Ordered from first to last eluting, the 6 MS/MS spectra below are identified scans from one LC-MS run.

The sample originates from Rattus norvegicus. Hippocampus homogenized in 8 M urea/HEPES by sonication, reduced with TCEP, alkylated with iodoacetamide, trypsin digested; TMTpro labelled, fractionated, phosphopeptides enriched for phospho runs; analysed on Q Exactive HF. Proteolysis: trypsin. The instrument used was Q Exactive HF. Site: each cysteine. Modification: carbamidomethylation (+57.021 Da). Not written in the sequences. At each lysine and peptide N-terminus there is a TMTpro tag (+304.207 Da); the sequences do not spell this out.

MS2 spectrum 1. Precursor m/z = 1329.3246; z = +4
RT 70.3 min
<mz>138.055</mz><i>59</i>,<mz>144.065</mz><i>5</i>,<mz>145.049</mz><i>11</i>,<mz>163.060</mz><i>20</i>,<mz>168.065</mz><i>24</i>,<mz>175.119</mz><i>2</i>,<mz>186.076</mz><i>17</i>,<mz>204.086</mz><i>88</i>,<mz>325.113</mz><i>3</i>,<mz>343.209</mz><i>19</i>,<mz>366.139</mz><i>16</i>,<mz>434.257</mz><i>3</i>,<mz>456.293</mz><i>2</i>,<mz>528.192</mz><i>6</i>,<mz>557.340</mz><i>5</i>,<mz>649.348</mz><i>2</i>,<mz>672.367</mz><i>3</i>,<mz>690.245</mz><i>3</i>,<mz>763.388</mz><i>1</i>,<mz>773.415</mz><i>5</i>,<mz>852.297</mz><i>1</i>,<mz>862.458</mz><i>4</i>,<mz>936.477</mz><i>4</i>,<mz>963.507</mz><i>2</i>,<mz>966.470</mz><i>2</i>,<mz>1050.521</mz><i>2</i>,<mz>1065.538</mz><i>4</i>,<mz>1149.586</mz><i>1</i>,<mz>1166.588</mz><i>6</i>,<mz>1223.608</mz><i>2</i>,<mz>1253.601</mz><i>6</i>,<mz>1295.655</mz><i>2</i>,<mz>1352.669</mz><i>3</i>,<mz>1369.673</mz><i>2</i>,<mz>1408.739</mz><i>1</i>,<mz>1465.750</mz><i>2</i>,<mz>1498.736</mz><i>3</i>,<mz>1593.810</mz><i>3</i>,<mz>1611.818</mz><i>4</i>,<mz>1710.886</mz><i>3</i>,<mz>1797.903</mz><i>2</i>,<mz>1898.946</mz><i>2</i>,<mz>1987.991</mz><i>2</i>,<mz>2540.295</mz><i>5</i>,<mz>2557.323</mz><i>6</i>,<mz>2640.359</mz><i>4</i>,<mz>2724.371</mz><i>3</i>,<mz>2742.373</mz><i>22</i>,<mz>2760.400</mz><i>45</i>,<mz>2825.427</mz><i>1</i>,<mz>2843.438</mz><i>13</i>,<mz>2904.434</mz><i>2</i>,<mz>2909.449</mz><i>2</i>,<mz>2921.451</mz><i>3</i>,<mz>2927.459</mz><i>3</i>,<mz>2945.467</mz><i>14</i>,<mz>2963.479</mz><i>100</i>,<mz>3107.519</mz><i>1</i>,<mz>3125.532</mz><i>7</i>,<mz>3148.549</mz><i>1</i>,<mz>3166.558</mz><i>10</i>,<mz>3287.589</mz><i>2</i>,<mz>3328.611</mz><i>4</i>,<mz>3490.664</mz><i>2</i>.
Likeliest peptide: ESGANVTGFQLVNYTDTIPAR carrying about 2757 Da of N-glycan of unsettled composition
Assignment confidence: 0.90
Marked peaks: 138.055 HexNAc fragment oxonium, 144.065 HexNAc fragment oxonium, 168.065 HexNAc-2H2O oxonium, 175.119 y1, 186.076 HexNAc-H2O oxonium, 204.086 HexNAc oxonium, 343.209 y3, 366.139 HexHexNAc oxonium, 434.257 b1, 456.293 y4, 528.192 Hex2HexNAc oxonium, 557.340 y5, 649.348 b4, 672.367 y6, 763.388 b5, 773.415 y7, 862.458 b6, 936.477 y8, 963.507 b7, 1050.521 y9, 1149.586 y10, 1295.655 b10, 1408.739 b11, 2557.323 Y0, 2760.400 Y1, 2963.479 Y2, 3125.532 Y3, 3287.589 Y4

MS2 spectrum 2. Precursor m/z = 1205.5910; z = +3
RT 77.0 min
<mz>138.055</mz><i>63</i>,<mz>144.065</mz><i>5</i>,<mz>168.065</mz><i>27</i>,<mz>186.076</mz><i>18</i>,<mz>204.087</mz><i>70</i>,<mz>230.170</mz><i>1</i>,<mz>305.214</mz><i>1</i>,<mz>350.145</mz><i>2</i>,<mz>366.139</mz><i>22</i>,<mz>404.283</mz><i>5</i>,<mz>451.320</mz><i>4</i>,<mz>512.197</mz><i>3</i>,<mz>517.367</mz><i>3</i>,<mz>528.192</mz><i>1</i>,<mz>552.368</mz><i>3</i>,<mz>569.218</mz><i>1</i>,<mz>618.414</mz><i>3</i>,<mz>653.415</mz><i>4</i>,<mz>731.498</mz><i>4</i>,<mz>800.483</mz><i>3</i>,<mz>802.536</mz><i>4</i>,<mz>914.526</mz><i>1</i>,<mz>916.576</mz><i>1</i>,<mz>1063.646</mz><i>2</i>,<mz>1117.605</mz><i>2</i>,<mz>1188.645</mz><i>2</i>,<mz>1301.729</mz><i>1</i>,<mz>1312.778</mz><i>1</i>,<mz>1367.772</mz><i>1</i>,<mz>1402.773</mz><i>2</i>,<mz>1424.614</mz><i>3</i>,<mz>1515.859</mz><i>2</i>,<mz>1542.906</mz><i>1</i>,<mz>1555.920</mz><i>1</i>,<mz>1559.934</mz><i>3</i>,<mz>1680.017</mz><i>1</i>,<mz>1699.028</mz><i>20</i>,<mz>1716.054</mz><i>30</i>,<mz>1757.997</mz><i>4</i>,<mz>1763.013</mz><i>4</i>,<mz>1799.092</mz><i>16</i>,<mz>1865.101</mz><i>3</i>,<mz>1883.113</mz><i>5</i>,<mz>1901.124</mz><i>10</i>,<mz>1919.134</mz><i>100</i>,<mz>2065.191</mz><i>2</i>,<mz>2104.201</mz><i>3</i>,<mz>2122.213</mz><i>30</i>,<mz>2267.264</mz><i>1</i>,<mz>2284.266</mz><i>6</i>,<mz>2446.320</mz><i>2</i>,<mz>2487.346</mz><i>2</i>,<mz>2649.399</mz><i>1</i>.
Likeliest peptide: VLTLANFTTK, glycosylated (about 1899 Da of glycan, composition uncertain)
Assignment confidence: 0.90
Marked peaks: 138.055 HexNAc fragment oxonium, 144.065 HexNAc fragment oxonium, 168.065 HexNAc-2H2O oxonium, 186.076 HexNAc-H2O oxonium, 204.087 HexNAc oxonium, 305.214 tag ion, 366.139 HexHexNAc oxonium, 404.283 b1, 451.320 y1, 512.197 HexHexNAcFuc oxonium, 517.367 b2, 528.192 Hex2HexNAc oxonium, 552.368 y2, 618.414 b3, 653.415 y3, 731.498 b4, 800.483 y4, 802.536 b5, 914.526 y5, 916.576 b6, 1063.646 b7, 1312.778 y9, 1716.054 Y0, 1919.134 Y1, 2065.191 Y1+Fuc, 2122.213 Y2, 2284.266 Y3, 2446.320 Y4

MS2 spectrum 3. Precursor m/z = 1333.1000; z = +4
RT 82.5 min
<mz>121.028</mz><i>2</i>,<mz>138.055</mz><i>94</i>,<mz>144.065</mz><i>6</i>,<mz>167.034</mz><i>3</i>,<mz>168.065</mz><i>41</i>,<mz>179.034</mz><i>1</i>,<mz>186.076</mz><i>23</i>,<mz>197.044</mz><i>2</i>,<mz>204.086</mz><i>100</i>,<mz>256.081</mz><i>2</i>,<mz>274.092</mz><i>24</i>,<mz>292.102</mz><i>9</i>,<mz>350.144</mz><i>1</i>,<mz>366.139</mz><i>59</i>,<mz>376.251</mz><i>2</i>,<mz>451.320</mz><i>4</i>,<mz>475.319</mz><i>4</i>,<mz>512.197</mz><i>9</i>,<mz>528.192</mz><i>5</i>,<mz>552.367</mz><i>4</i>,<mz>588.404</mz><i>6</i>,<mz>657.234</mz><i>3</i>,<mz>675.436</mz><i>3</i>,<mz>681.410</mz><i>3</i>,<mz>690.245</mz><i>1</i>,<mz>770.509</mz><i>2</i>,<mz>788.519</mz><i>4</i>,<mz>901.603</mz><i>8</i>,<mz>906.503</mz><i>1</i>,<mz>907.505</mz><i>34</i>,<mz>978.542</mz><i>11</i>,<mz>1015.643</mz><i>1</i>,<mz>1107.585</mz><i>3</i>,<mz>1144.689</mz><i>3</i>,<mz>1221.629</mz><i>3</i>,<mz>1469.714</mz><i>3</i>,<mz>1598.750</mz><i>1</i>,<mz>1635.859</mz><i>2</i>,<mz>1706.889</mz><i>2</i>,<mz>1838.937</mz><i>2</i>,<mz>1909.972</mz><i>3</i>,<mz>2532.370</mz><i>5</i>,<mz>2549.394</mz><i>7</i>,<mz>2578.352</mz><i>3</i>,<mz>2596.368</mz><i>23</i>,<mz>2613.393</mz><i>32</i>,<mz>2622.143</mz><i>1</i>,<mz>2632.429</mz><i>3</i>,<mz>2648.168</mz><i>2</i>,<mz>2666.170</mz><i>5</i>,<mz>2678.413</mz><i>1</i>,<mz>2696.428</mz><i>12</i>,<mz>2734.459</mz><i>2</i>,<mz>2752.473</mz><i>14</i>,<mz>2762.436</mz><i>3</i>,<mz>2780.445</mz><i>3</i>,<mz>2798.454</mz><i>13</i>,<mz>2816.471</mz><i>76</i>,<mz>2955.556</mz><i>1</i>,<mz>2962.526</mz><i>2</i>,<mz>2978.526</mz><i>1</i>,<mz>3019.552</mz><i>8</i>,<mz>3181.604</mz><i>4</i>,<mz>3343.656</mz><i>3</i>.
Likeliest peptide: AVISLLN[+2715.9626]ETM[+15.9949]NEAPEETK
Assignment confidence: 0.90
Intensity explained: 84%; Backbone bonds with an ion: 15 of 17
Marked peaks: 138.055 HexNAc fragment oxonium, 144.065 HexNAc fragment oxonium, 168.065 HexNAc-2H2O oxonium, 186.076 HexNAc-H2O oxonium, 204.086 HexNAc oxonium, 274.092 NeuAc-H2O oxonium, 292.102 NeuAc oxonium, 366.139 HexHexNAc oxonium, 376.251 b1, 451.320 y1, 475.319 b2, 512.197 HexHexNAcFuc oxonium, 528.192 Hex2HexNAc oxonium, 552.367 y2, 588.404 b3, 657.234 HexHexNAcNeuAc oxonium, 675.436 b4, 681.410 y3, 770.509 b5-H2O, 788.519 b5, 901.603 b6, 907.505 y5, 978.542 y6, 1015.643 b7, 1107.585 y7, 1144.689 b8, 1221.629 y8, 1469.714 y10, 1598.750 y11, 1635.859 b12, 1706.889 b13, 2613.393 Y0, 2816.471 Y1, 2962.526 Y1+Fuc, 3019.552 Y2, 3181.604 Y3, 3343.656 Y4

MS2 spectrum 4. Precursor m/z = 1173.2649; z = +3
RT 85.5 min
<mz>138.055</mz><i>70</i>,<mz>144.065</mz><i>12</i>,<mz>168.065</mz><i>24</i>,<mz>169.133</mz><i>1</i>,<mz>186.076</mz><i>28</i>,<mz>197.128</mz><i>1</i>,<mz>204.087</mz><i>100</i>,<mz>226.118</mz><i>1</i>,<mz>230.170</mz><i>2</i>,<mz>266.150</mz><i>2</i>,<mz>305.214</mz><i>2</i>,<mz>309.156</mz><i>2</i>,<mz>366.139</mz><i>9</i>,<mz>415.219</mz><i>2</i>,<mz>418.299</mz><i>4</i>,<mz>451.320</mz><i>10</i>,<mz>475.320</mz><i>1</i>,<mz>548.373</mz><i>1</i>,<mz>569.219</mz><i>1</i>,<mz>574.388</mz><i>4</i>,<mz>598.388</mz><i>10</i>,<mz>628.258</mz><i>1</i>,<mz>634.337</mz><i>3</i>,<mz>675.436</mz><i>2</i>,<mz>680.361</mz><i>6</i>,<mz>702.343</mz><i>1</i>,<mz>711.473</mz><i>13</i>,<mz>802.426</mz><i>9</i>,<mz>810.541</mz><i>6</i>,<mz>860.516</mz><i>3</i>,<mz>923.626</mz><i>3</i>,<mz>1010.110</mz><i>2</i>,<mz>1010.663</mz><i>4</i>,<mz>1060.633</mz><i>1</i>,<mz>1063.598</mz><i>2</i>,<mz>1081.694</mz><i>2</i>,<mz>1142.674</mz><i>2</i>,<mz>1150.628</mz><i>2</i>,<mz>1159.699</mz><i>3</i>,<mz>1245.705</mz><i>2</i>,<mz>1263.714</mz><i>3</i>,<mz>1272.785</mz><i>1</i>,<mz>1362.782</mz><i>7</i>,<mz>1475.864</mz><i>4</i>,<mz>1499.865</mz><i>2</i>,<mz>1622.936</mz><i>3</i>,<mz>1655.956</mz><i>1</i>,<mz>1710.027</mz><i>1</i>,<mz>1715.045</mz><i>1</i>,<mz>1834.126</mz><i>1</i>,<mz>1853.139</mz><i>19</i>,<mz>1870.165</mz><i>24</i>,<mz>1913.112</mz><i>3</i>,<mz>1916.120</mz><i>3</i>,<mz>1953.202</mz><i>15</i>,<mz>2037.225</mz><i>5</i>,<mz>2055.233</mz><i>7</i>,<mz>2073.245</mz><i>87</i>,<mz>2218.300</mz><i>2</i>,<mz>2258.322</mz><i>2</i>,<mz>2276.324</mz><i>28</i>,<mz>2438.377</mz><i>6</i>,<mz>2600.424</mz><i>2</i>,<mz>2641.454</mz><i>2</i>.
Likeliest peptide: LGVTNASLVLFK, glycosylated (about 1648 Da of glycan, composition uncertain)
Assignment confidence: 0.90
Marked peaks: 138.055 HexNAc fragment oxonium, 144.065 HexNAc fragment oxonium, 168.065 HexNAc-2H2O oxonium, 186.076 HexNAc-H2O oxonium, 204.087 HexNAc oxonium, 305.214 tag ion, 366.139 HexHexNAc oxonium, 418.299 b1, 451.320 y1, 475.320 b2, 574.388 b3, 598.388 y2, 675.436 b4, 711.473 y3, 810.541 y4, 860.516 b6, 923.626 y5, 1010.663 y6, 1060.633 b8, 1081.694 y7, 1142.674 b9-NH3, 1159.699 b9, 1272.785 b10, 1870.165 Y0, 2073.245 Y1, 2276.324 Y2, 2438.377 Y3, 2600.424 Y4

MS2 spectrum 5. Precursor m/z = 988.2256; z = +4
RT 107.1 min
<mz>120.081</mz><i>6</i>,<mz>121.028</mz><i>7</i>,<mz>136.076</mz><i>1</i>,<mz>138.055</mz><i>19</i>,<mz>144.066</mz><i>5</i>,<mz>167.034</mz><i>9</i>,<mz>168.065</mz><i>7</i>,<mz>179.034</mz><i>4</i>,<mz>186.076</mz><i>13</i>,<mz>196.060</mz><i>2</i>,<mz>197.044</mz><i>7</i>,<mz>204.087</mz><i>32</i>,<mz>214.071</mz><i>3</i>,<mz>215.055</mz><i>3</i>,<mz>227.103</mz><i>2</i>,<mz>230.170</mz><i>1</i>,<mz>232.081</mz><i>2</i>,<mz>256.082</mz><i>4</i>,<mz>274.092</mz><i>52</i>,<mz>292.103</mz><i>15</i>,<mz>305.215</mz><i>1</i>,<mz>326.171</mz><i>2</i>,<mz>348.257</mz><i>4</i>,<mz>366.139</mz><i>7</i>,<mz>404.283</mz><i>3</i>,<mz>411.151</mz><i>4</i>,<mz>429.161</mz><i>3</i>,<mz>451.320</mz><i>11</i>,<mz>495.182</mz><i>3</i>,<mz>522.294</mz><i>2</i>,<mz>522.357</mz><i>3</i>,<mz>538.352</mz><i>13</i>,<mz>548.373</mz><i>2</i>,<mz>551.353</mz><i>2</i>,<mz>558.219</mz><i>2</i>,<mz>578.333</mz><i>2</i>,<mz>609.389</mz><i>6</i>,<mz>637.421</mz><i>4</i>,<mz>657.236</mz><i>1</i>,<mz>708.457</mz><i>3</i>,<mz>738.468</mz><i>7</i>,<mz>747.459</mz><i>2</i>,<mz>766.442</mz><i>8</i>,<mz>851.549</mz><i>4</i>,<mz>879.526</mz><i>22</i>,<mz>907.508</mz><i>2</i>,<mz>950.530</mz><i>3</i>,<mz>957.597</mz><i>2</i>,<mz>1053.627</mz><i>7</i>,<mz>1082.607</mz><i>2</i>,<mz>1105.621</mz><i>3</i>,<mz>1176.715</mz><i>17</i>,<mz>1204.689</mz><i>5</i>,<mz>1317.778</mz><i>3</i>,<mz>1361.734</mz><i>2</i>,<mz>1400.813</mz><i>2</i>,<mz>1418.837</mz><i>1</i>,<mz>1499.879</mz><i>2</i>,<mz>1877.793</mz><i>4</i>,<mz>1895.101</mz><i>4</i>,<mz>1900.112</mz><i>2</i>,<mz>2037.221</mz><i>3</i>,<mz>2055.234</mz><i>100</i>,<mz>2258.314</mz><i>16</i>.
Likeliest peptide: VFSQIPEVITVSK, carrying O-linked sugar of composition HexNAc2Hex2NeuAc4 (+1894.646 Da) at an undetermined site
Assignment confidence: 0.90
Marked peaks: 120.081 imm F, 138.055 HexNAc fragment oxonium, 144.066 HexNAc fragment oxonium, 168.065 HexNAc-2H2O oxonium, 186.076 HexNAc-H2O oxonium, 204.087 HexNAc oxonium, 227.103 internal-PE, 274.092 NeuAc-H2O oxonium, 292.103 NeuAc oxonium, 305.215 tag ion, 326.171 internal-PEV, 366.139 HexHexNAc oxonium, 404.283 b1, 451.320 y1, 538.352 y2, 551.353 b2, 637.421 y3, 657.236 HexHexNAcNeuAc oxonium, 738.468 y4, 766.442 b4, 851.549 y5, 879.526 b5, 1105.621 b7, 1176.715 y8, 1204.689 b8, 1317.778 b9, 1400.813 b10-H2O, 1499.879 b11-H2O, 2055.234 Y0, 2258.314 Y1

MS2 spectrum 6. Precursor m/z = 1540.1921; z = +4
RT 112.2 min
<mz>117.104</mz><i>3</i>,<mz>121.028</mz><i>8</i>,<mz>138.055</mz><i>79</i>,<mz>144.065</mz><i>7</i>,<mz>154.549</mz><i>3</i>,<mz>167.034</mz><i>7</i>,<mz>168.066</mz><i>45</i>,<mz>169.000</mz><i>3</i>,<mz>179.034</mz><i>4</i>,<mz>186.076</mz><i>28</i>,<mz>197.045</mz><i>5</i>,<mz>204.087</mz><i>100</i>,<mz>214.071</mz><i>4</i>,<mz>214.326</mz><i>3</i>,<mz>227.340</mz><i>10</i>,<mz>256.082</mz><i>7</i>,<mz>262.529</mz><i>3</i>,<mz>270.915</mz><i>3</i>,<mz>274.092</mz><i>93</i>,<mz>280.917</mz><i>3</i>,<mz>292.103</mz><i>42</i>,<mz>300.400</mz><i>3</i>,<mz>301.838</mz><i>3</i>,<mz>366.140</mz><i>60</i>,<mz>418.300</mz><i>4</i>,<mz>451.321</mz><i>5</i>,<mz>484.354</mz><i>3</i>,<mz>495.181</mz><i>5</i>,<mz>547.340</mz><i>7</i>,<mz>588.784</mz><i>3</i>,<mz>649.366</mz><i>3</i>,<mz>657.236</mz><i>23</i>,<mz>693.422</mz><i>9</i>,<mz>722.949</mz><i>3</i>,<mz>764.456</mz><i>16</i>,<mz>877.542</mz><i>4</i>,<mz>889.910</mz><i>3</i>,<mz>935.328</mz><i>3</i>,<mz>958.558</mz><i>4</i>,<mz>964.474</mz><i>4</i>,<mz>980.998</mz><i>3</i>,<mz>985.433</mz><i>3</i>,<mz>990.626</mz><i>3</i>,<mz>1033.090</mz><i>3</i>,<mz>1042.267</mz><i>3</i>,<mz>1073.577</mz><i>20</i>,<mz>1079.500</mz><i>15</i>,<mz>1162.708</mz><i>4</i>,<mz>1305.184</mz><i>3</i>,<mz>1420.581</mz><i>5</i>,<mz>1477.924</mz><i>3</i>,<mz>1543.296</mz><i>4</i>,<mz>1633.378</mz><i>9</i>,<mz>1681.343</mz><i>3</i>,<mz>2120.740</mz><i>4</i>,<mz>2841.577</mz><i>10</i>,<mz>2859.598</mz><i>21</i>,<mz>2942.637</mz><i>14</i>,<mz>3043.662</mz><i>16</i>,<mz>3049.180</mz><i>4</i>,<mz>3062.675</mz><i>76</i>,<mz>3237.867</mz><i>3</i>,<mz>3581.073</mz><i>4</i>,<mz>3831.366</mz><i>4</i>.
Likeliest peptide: LEPNSIDPENITEILIANQK with an N-glycan of about 3298 Da, composition not settled
Assignment confidence: 0.90
Marked peaks: 138.055 HexNAc fragment oxonium, 144.065 HexNAc fragment oxonium, 168.066 HexNAc-2H2O oxonium, 186.076 HexNAc-H2O oxonium, 204.087 HexNAc oxonium, 274.092 NeuAc-H2O oxonium, 292.103 NeuAc oxonium, 366.140 HexHexNAc oxonium, 418.300 b1, 451.321 y1, 547.340 b2, 657.236 HexHexNAcNeuAc oxonium, 693.422 y3, 764.456 y4, 877.542 y5, 958.558 b6, 990.626 y6, 1073.577 b7, 1633.378 Y2(2+), 2859.598 Y0, 3062.675 Y1